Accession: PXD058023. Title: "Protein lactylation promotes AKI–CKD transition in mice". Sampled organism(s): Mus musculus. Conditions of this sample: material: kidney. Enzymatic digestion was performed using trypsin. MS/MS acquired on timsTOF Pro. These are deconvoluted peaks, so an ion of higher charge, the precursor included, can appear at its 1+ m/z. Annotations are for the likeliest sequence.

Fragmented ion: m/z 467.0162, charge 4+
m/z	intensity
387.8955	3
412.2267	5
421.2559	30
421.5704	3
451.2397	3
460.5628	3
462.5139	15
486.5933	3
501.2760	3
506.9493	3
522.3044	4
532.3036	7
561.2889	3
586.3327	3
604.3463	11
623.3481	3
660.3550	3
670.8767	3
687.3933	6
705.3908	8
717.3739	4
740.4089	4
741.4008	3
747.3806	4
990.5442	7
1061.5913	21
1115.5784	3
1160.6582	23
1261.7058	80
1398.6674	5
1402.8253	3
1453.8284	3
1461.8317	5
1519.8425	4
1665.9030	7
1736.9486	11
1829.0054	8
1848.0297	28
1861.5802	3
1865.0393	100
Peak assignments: 412.2267 is y3; 740.4089 is y6; 990.5442 is y8; 1061.5913 is y9; 1160.6582 is y10; 1261.7058 is y11; 1461.8317 is y12; 506.9493 is y13³⁺; 1665.9030 is y14; 1736.9486 is y15; 604.3463 is b5; 705.3908 is b6; 1453.8284 is b13; 586.3327 is b5-H2O; 687.3933 is b6-H2O; 462.5139 is prec-H2O⁴⁺; 1865.0393 is prec; 421.2559 is VAHI internal
ID: KAFGK[Lactyl]TVAHIQTVQHK [highly likely, 85%]; K[Lactyl]AFGKTVAHIQTVQHK [less likely, 5%]
PTMs: lactylation on K5; Chemical formula: C84H137N25O23; Precursor error: +2.0 ppm; Share of listed intensity explained: 76%; Bonds covered: 10 of 15; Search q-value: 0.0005; Protein: Long-chain specific acyl-CoA dehydrogenase, mitochondrial (Acadl, P51174); Measured neutral mass: 1864.036 Da